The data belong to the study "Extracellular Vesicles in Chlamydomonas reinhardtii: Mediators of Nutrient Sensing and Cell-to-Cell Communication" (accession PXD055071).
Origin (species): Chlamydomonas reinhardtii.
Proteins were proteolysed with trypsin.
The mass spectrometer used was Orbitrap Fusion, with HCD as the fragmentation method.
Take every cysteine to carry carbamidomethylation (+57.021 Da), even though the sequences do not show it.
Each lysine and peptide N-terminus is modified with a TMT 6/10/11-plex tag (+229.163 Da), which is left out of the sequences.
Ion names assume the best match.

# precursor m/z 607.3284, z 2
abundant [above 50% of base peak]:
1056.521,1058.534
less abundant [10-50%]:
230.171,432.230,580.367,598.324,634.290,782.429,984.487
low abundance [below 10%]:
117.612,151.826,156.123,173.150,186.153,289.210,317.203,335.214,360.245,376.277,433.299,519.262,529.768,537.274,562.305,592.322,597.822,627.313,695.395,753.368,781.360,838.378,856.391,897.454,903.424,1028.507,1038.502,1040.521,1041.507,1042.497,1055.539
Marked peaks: 376.277 [y1 +K], 433.299 [y2 +G], 580.367 [y3 +F], 695.395 [y4 +D], 782.429 [y5 +S], 897.454 [y6 +D], 317.203 [b1 +S], 432.230 [b2 +D], 519.262 [b3 +S], 634.290 [b4 +D], 781.360 [b5 +F], 838.378 [b6 +G], 289.210 [a1], 753.368 [a5], 598.324 [prec-H2O^2+], 230.171 [cleaved tag]
Candidate sequences:
1) SDSDFGK - almost certain, 99%
Modified residues: only the fixed ones | Calculated monoisotopic mass: 1212.6392 Da | Precursor mass error: +2.5 ppm | Share of listed intensity explained: 49% | Cleavages seen: 6 of 6 | From protein: Intraflagellar transport protein 80 (CHLRE_03g204150v5, A5Z0S9) | Position in protein: 548-554 | Observed mass: 1212.642 Da